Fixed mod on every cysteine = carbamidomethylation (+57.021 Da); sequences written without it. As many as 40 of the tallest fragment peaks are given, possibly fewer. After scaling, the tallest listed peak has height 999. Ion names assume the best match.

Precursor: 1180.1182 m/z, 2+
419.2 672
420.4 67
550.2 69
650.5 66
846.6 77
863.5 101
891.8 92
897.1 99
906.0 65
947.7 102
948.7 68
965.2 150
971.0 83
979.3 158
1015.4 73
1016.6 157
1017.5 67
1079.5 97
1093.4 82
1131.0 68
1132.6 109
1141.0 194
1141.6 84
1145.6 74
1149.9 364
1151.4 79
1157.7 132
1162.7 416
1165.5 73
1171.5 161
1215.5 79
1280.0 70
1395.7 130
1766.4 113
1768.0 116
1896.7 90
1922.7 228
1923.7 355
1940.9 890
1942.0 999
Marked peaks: {"550.2": "y4+", "965.2": "y8+", "1215.5": "y10+", "1940.9": "y18+", "971.0": "y18++", "419.2": "b3+", "1016.6": "b10+", "979.3": "b18++", "1093.4": "b20++", "420.4": "b3+ 13C", "1017.5": "b10+ 13C", "1942.0": "y18+ 13C"}
Assignment: FRDPSSVGVAQHLTNTVFIDR - 90%
PTMs: none
Calculated mass: 2358.2080 Da
Mass error: +5.8 ppm
Bond coverage: 7 of 20
Protein: Isoform 2 of Splicing regulatory glutamine/lysine-rich protein 1 (SREK1, Q8WXA9-2)
Position in protein: 69-89
Measured neutral mass: 2358.222 Da
Residues whose order the peaks leave open: F1-D3, P4-A10, H12-L13, T14-V17, I19-D20

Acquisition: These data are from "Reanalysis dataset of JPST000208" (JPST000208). Biological source: Homo sapiens. Conditions of this sample: material: cultured cells; health: colorectal cancer; mixed cell lines: SW480 (non-metastatic) and SW620 (metastatic). The proteins underwent trypsin digestion. The spectra were recorded on LTQ Orbitrap Velos. Low-resolution MS/MS; allow 0.5 m/z on fragment masses.